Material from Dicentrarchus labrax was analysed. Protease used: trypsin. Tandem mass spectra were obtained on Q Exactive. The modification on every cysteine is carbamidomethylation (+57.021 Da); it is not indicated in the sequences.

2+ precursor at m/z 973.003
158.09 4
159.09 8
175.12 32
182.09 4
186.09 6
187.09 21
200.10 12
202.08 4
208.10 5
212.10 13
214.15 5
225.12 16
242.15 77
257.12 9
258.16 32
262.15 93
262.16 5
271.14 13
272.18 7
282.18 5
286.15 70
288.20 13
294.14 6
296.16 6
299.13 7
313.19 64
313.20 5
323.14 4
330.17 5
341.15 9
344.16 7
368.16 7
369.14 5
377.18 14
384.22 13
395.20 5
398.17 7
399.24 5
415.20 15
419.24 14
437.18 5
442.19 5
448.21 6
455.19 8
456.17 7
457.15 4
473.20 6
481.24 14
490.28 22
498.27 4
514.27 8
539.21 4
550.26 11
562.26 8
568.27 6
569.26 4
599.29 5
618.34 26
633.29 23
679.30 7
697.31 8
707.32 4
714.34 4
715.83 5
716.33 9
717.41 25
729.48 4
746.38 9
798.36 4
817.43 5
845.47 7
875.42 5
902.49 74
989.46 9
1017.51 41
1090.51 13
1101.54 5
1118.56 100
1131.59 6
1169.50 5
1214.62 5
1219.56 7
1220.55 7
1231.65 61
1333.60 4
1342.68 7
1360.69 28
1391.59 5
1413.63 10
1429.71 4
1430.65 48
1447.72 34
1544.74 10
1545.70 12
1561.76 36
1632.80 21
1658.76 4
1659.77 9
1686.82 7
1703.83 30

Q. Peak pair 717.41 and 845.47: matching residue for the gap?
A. Here the gap is 128.06, a match for glutamine (Q) with its residue mass of 128.06.

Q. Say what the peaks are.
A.
mz,ion
1118.56,y10
242.15,b2
902.49,y8
313.19,b3
1231.65,y11
1017.51,y9
1561.76,y14
1447.72,y13
175.12,y1
1703.83,y16
1360.69,y12
618.34,y5
717.41,y6
490.28,y4
1632.80,y15
225.12,b2-NH3
481.24,b5-NH3
419.24,y3
288.20,y2
271.14,internal-QAA
384.22,b4
200.10,internal-QA
1544.74,y14-NH3
257.12,internal-AAN
697.31,b7-NH3
1686.82,y16-NH3
344.16,internal-AANS
1342.68,y12-H2O
845.47,y7
186.09,internal-AN
296.16,b3-NH3
568.27,b6-NH3
1214.62,y11-NH3
214.15,a2
330.17,internal-SEL
1101.54,y10-NH3
1429.71,y13-H2O
158.09,y1-NH3
498.27,b5
714.34,b7
202.08,internal-NS

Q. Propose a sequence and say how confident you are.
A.
1. IQAANSELTDGQVQAMLR - 0.90

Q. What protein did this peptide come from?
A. acetyl-CoA carboxylase (acaca, A0A8C4HG19), residues 2314 to 2331.

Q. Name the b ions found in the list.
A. b2, b3, b4, b5 and b7.